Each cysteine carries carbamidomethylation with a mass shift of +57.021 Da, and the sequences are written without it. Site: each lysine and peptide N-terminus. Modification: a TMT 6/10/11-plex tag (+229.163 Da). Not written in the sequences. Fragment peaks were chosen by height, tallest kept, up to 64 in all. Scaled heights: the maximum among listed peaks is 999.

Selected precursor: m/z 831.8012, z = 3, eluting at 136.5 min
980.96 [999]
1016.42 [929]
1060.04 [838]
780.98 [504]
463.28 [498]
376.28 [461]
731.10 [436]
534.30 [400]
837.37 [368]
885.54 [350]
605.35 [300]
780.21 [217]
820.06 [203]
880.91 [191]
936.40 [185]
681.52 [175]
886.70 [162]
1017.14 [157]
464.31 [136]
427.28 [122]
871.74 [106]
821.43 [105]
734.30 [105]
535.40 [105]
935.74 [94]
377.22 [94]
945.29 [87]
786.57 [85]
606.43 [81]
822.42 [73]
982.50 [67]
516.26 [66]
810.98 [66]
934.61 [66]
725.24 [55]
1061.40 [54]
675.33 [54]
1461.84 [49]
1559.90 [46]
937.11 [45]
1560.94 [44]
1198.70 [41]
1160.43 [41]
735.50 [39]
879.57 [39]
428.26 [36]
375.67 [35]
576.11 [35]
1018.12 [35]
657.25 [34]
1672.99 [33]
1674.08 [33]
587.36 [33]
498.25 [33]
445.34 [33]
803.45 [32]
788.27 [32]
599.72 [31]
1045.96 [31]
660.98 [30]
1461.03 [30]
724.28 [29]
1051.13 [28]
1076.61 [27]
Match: SLAGVEVPSEYVVISEAASK
Probability correct: 0.99
Also possible: none
Modifications: only the fixed ones; Molecular formula: C106[13C]8H187N23[15N]2O36; Theoretical neutral mass: 2492.3780 Da; Mass error: +1.5 ppm; Explained intensity: 81%; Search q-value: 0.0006; Neutral mass: 2492.382 Da; Residues whose order the peaks leave open: S1-V5, S9-E10
Identified fragments:
980.96 [999] b17^2
1016.42 [929] b18^2
1060.04 [838] b19^2
780.98 [504] unknown
463.28 [498] y2
376.28 [461] y1
731.10 [436] b12^2
534.30 [400] y3
837.37 [368] b14^2
885.54 [350] b7
605.35 [300] y4
780.21 [217] b13^2
820.06 [203] unknown
880.91 [191] b15^2
936.40 [185] b16-18^2 or b16-17^2
681.52 [175] b11^2
886.70 [162] b7 M+1
1017.14 [157] unknown
464.31 [136] y2 M+1
427.28 [122] unknown
871.74 [106] b15-18^2
821.43 [105] y6
734.30 [105] y5
535.40 [105] y3 M+1
935.74 [94] unknown
377.22 [94] y1 M+1
945.29 [87] b16^2
786.57 [85] b6
606.43 [81] y4 M+1
822.42 [73] unknown
982.50 [67] b8
516.26 [66] y3-18
810.98 [66] unknown
934.61 [66] y7
725.24 [55] unknown
1061.40 [54] unknown
675.33 [54] unknown
1461.84 [49] unknown
1559.90 [46] b13
937.11 [45] unknown
1560.94 [44] b13 M+1
1198.70 [41] b10
1160.43 [41] unknown
735.50 [39] y5 M+1
879.57 [39] unknown
428.26 [36] unknown
375.67 [35] unknown
576.11 [35] unknown
1018.12 [35] unknown
657.25 [34] b5
1672.99 [33] b14
1674.08 [33] b14 M+1
587.36 [33] y4-18
498.25 [33] unknown
445.34 [33] y2-18
803.45 [32] y6-18
788.27 [32] unknown
599.72 [31] b10^2
1045.96 [31] unknown
660.98 [30] unknown
1461.03 [30] unknown
724.28 [29] unknown
1051.13 [28] unknown
1076.61 [27] unknown

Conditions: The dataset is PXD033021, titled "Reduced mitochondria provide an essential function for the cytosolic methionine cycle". Species: Paratrimastix pyriformis. Conditions of this sample: material: cells; tmt channels: differential centrifugation subcellular fractions (LOPIT). Enzyme: trypsin. MS/MS on Orbitrap Fusion, fragmentation by CID. Fragment masses are of low resolution, good to about 0.5 m/z.